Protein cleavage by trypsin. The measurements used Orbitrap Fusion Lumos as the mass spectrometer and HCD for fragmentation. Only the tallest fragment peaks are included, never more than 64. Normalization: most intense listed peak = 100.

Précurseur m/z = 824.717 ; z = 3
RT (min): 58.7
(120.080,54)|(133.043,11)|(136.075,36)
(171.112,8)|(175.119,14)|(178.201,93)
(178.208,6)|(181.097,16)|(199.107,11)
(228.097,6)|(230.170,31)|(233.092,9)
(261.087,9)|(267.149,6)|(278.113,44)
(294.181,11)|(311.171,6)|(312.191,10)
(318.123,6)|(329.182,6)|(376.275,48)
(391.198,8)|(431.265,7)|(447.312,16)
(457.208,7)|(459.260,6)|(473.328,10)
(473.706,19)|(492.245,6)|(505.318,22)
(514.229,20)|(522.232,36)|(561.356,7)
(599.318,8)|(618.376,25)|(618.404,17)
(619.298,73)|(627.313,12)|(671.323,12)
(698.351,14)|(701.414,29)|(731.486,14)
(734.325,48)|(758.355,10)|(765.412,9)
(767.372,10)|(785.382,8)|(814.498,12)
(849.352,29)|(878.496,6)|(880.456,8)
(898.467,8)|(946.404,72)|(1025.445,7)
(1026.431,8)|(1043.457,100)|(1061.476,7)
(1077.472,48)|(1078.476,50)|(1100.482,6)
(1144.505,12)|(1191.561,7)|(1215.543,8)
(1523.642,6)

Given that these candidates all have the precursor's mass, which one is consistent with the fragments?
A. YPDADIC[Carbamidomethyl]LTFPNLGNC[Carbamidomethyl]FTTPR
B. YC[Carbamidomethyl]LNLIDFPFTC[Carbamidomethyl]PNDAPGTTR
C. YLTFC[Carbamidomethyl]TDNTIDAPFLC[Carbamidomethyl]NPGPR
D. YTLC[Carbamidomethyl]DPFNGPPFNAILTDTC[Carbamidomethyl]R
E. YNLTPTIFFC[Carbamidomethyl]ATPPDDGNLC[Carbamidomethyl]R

The answer is E. Per candidate, the matched b and y ions number 2 for A, 1 for B, 1 for C, 2 for D and 13 for E.

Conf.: 99%
Annotation:
y9 1043.457
y5 619.298
y8 946.404
immonium F 120.080
y6 734.325
b2 278.113
immonium Y 136.075
y9 2+ 522.232
y7 849.352
y8 2+ 473.706
int(TP-H2O) 181.097
y1 175.119
y10 1144.505
int(LTP-H2O) 294.181
int(TP) 199.107
immonium C(cam) 133.043
int(LTP) 312.191
b2-NH3 261.087
b3 391.198
y11 1215.543
y9-NH3 1026.431
int(TP-CO) 171.112
y9-H2O 1025.445
int(NLT) 329.182
b4 492.245
y2-NH3 318.123
int(NLT-H2O) 311.171
int(PTIF) 459.260